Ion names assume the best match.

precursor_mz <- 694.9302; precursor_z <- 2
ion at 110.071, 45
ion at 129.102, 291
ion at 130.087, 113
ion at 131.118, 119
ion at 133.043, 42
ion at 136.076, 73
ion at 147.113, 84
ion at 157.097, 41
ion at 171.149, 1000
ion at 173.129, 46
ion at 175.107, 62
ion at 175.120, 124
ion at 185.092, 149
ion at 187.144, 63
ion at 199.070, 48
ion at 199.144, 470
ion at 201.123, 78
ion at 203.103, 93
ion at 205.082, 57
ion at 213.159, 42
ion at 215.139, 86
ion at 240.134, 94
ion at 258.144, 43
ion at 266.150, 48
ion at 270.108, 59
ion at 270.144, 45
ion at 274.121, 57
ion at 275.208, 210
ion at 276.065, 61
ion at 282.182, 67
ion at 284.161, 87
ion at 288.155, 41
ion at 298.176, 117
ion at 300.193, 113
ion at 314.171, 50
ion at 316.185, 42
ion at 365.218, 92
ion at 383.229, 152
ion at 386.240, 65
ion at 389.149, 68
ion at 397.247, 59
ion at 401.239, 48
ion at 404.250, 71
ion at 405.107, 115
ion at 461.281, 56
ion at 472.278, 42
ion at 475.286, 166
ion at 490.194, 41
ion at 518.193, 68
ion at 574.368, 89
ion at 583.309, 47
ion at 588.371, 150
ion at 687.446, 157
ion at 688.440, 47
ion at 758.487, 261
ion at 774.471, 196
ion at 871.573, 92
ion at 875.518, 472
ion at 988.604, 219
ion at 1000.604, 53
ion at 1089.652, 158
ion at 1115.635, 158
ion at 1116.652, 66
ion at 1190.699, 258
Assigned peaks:
mz,ion
147.113,y1
275.208,y2
404.250,y3
475.286,y4
588.371,y5
687.446,y6
774.471,y7
875.518,y8
988.604,y9
1089.652,y10
1190.699,y11
199.144,b2
300.193,b3
401.239,b4
129.102,y1-H2O
130.087,y1-NH3
386.240,y3-H2O
282.182,b3-H2O
383.229,b4-H2O
171.149,a2
173.129,VT-CO internal
175.107,TT-CO internal
185.092,TT-H2O internal
187.144,TL-CO internal
201.123,VT internal
203.103,TT internal
213.159,VL internal
215.139,TL internal
240.134,EK-H2O internal
258.144,EK internal
270.144,TSV-H2O internal
288.155,TSV internal
298.176,TTL-H2O internal
314.171,LAE internal
316.185,TTL internal
Rank 1: VVTTLTSVLAEKK - 90%
Mods: none
Chemical formula: C62H113N15O20
Mass error: +12.4 ppm
Share of listed intensity explained: 71%
Bond coverage: 11 of 12
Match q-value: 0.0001
Organism: Neurospora crassa
Residues whose order the peaks leave open: none

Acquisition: This one is from Neurospora crassa. Sample details: strain: FGSC 2489; genotype: wild type; medium: Vogel's salts, pre-grown on 2% sucrose; treatment: glucomannodextrins; dose: 2 mM; time: 2 minute. Enzymatic digestion was performed using trypsin. The data come from Q Exactive.